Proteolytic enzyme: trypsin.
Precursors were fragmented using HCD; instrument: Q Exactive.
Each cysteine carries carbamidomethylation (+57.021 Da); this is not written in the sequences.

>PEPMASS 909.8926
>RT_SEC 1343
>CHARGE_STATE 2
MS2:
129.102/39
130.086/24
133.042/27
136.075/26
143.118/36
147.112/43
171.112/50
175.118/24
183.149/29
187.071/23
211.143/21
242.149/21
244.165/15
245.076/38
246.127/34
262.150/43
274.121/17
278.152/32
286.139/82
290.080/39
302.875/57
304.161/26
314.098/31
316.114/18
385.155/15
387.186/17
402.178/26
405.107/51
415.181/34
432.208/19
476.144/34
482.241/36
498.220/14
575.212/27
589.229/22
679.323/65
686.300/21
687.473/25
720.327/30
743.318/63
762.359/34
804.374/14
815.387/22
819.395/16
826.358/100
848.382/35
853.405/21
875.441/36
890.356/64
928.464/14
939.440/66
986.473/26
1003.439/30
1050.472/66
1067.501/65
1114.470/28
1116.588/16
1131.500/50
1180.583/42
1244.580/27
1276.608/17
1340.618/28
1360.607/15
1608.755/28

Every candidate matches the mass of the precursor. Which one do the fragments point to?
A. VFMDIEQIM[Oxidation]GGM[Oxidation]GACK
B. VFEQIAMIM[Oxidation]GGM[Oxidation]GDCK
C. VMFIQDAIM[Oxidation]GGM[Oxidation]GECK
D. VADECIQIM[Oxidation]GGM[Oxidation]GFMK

Choice D (VADECIQIM[Oxidation]GGM[Oxidation]GFMK).

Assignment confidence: fairly high, 90%
Fragment assignments: 129.10: y1-H2O, 130.09: y1-NH3, 133.04: imm C(cam), 143.12: a2, 147.11: y1, 171.11: b2, 278.15: y2, 286.14: b3, 316.11: internal ADE, 387.19: a4, 402.18: internal CIQ, 405.11: internal DEC, 415.18: b4, 476.14: internal ADEC, 482.24: y4, 575.21: b5, 679.32: y7-CH4SO, 686.30: y6, 743.32: y7, 826.36: y8-CH4SO, 890.36: y8, 939.44: y9-CH4SO, 1003.44: y9, 1067.50: y10-CH4SO, 1114.47: y10-NH3, 1131.50: y10, 1180.58: y11-CH4SO, 1244.58: y11, 1340.62: y12-CH4SO